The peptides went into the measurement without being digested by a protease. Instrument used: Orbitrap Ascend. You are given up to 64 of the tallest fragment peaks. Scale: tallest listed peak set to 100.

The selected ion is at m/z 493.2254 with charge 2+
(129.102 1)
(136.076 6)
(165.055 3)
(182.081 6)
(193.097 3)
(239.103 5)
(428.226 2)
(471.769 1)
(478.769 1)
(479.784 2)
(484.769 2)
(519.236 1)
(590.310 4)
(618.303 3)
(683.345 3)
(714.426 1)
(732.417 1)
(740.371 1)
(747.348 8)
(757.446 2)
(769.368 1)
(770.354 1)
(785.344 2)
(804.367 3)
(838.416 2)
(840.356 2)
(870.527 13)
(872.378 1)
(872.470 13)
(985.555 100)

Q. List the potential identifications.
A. SQRM(+15.99)VEGY
Probability: 0.99

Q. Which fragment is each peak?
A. 136.08 = immonium Y, 182.08 = y1, 239.10 = y2, 519.24 = b4, 590.31 = a5, 618.30 = b5, 683.35 = b6-CH4SO, 740.37 = b7-CH4SO, 747.35 = b6, 770.35 = y6, 804.37 = b7